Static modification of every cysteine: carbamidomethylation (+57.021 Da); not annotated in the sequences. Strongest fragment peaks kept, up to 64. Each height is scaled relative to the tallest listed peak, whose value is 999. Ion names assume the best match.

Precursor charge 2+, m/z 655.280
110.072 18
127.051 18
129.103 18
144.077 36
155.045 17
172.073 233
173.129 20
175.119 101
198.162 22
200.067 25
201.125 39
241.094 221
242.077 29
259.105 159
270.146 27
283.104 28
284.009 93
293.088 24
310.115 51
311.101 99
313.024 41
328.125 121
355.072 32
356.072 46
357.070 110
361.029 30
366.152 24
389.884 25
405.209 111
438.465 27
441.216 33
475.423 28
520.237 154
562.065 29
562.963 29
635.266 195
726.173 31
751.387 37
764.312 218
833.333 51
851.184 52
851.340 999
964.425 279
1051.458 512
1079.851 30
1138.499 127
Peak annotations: 175.12: y1; 405.21: y3; 520.24: y4; 635.27: y5; 764.31: y6; 851.34: y7; 964.43: y8; 1051.46: y9; 1138.50: y10; 172.07: b2; 259.11: b3; 833.33: y7-H2O; 155.05: b2-NH3; 241.09: b3-H2O; 242.08: b3-NH3; 328.13: b4-H2O; 144.08: a2; 173.13: internal-SL-CO; 201.13: internal-SL
Peptide call: NGSSLSEDDTER (confidence 99%)
Modifications: none | Molecular formula: C49H80N16O26 | Cleavages seen: 9 of 11 | Species: Homo sapiens | Neutral mass: 1308.545 Da

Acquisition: organism=Homo sapiens. Fragment ions were generated by HCD.